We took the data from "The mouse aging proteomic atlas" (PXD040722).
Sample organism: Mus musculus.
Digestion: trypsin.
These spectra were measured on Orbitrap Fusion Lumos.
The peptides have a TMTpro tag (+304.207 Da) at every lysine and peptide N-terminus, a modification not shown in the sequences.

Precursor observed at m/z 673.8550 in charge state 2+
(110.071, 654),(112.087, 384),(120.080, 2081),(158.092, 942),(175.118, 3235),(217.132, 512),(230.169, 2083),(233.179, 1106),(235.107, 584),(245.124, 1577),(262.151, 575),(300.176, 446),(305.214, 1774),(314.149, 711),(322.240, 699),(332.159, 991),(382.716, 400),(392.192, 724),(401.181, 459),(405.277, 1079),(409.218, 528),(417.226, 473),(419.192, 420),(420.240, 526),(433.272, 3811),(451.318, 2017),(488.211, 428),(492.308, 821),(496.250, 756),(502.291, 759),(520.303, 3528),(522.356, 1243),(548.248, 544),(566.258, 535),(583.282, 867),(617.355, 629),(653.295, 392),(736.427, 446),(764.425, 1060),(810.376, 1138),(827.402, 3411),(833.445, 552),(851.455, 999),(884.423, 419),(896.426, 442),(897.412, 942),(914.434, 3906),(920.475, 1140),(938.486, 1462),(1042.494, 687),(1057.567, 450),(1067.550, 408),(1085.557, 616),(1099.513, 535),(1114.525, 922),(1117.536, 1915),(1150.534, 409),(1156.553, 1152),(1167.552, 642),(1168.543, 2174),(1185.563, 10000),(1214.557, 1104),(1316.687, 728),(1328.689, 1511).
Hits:
1. QSPFSSFSR - very high
From protein: Cingulin (Cgn, P59242) | Residues: 249-257 | Taxon: Mus musculus | Precursor neutral mass: 1345.695 Da
Interpreted peaks:
(110.071, 654) ?,(112.087, 384) imm. R-NH3,(120.080, 2081) imm. F,(158.092, 942) y1-NH3,(175.118, 3235) y1,(217.132, 512) ?,(230.169, 2083) ?,(233.179, 1106) ?,(235.107, 584) int FS,(245.124, 1577) y2-NH3,(262.151, 575) y2,(300.176, 446) ?,(305.214, 1774) tag ion,(314.149, 711) int SPF-H2O,(322.240, 699) ?,(332.159, 991) int SPF,(382.716, 400) ?,(392.192, 724) y3-NH3,(401.181, 459) ?,(405.277, 1079) a1,(409.218, 528) y3,(417.226, 473) ?,(419.192, 420) int SPFS,(420.240, 526) ?,(433.272, 3811) b1,(451.318, 2017) ?,(488.211, 428) ?,(492.308, 821) a2,(496.250, 756) y4,(502.291, 759) b2-H2O,(520.303, 3528) b2,(522.356, 1243) ?,(548.248, 544) ?,(566.258, 535) y5-NH3,(583.282, 867) y5,(617.355, 629) b3,(653.295, 392) int PFSSFS,(736.427, 446) a4,(764.425, 1060) b4,(810.376, 1138) y7-NH3,(827.402, 3411) y7,(833.445, 552) b5-H2O,(851.455, 999) b5,(884.423, 419) ?,(896.426, 442) y8-H2O,(897.412, 942) y8-NH3,(914.434, 3906) y8,(920.475, 1140) b6-H2O,(938.486, 1462) b6,(1042.494, 687) ?,(1057.567, 450) a7,(1067.550, 408) b7-H2O,(1085.557, 616) b7,(1099.513, 535) ?,(1114.525, 922) ?,(1117.536, 1915) ?,(1150.534, 409) ?,(1156.553, 1152) ?,(1167.552, 642) ?,(1168.543, 2174) ?,(1185.563, 10000) ?,(1214.557, 1104) ?,(1316.687, 728) ?,(1328.689, 1511) ?.